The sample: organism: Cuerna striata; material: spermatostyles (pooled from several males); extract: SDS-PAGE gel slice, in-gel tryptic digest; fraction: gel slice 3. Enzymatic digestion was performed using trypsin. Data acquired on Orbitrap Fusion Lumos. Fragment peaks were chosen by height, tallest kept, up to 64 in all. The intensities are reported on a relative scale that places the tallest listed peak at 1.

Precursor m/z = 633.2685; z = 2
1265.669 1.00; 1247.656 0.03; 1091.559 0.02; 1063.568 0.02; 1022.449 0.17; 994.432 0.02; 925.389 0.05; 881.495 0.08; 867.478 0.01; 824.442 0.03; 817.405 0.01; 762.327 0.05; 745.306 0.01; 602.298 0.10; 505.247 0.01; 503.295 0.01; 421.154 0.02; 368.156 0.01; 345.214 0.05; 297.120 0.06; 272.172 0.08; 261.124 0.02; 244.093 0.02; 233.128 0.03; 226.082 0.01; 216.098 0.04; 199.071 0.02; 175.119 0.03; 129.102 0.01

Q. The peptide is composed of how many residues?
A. Its length is 10 residues.

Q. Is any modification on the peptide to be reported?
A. Yes. Modification list: carbamidomethylation on C5 and carbamidomethylation on C7.

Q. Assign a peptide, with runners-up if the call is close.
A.
1. NEPYC[+57.0215]PC[+57.0215]PTK (confidence 0.99)

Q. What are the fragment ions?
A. 345.21 = y3 | 505.25 = y4 | 602.30 = y5 | 762.33 = y6 | 925.39 = y7 | 1022.45 = y8 | 244.09 = b2 | 129.10 = y1-H2O | 745.31 = y6-NH3 | 226.08 = b2-H2O | 216.10 = a2 | 421.15 = int(PYC[+57.0215])

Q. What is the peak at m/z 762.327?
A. mz=762.327; ion=y6; description=the last 6 residues (CPCPTK), charge 1+

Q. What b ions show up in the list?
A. b2.